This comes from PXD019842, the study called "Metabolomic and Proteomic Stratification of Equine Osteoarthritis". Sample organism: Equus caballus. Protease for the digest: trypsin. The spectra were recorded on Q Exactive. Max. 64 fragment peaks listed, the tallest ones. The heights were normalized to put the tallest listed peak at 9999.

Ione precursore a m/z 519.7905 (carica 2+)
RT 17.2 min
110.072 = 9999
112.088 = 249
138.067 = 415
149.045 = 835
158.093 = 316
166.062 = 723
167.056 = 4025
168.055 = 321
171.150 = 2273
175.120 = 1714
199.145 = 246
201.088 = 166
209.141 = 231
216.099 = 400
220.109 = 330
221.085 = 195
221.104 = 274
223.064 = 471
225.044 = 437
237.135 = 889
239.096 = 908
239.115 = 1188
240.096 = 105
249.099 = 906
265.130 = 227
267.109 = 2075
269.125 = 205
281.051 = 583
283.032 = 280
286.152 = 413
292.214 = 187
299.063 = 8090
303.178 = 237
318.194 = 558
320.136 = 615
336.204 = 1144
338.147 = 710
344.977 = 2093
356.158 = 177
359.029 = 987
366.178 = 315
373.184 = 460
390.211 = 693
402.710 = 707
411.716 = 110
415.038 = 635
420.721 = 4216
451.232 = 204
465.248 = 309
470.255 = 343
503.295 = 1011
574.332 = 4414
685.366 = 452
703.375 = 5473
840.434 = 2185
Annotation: Imm-H (110.072), y6 (703.375), y5 (574.332), y7++ (420.721), a2 (171.150), y7 (840.434), internal HE (267.109), y1 (175.120), internal HE-CO (239.115), b3 (336.204), y4 (503.295), internal HE-H2O (249.099), internal VH (237.135), internal HEA (338.147), y3 (390.211), internal HEA-H2O (320.136), b3-H2O (318.194), y3-NH3 (373.184), y6-H2O (685.366), y2-NH3 (286.152), internal SQ (216.099), y8++ (470.255), y1-NH3 (158.093), internal VHE (366.178), b4 (465.248), Imm-R-NH3 (112.088), b2 (199.145), y2 (303.178), internal VH-CO (209.141), internal HEAL (451.232), internal EA (201.088), y7-H2O++ (411.716)
First choice: VVHEALSQR
Posterior probability: 0.99
PTMs: none
Elemental formula: C44H75N15O14
Mass error: +4.5 ppm
Explained intensity: 66%
Backbone bonds with an ion: 8 of 8
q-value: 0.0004
Protein's organism: Equus caballus
Observed mass: 1037.566 Da
Residues whose order the peaks leave open: none